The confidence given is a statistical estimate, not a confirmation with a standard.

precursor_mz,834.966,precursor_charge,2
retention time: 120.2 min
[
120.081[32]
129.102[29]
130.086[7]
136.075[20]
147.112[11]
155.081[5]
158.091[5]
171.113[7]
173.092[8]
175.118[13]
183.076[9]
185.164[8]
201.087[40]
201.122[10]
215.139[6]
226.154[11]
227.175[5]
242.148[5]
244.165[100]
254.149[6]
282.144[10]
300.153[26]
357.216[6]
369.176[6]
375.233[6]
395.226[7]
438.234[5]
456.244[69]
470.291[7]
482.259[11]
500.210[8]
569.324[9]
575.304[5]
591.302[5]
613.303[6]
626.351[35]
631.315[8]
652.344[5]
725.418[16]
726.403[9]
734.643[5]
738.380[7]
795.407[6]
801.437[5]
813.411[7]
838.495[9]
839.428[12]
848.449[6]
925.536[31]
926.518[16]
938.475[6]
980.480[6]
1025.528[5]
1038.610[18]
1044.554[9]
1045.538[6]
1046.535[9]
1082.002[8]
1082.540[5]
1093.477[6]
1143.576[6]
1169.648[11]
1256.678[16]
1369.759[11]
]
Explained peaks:
| m/z | ion |
|---|---|
| 147.112 | y(1) |
| 244.165 | y(2) |
| 456.244 | y(4) |
| 569.324 | y(5) |
| 626.351 | y(6) |
| 725.418 | y(7) |
| 838.495 | y(8) |
| 925.536 | y(9) |
| 1038.610 | y(10) |
| 1169.648 | y(11) |
| 1256.678 | y(12) |
| 1369.759 | y(13) |
| 201.087 | b(2) |
| 300.153 | b(3) |
| 631.315 | b(6) |
| 129.102 | y(1)-H2O |
| 130.086 | y(1)-NH3 |
| 226.154 | y(2)-H2O |
| 438.234 | y(4)-H2O |
| 726.403 | y(14)-NH3++ |
| 183.076 | b(2)-H2O |
| 282.144 | b(3)-H2O |
| 395.226 | b(4)-H2O |
| 482.259 | b(5)-H2O |
| 613.303 | b(6)-H2O |
| 813.411 | b(8)-H2O |
| 926.518 | b(9)-H2O |
| 173.092 | a(2) |
| 171.113 | int(AV) |
| 201.122 | int(LS) |
Interpretation: EAVLSMLSLVGIPDPK [99%]
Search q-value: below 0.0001; Source protein: Dipeptide ABC transporter ATP-binding protein (BATR1942_04160, A0ABM5LVV0); Position in protein: 131-146; Measured neutral mass: 1667.917 Da; Order taken from the database: E1-A2, P13-D14

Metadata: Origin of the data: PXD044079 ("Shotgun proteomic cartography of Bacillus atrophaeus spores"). The origin of the sample is Bacillus atrophaeus ATCC 9372. Recorded for this sample: strain: ATCC 9372; material: spores; extract: SDS-PAGE single band, trypsin digest. The digest was prepared with trypsin. These spectra were measured on Q Exactive HF.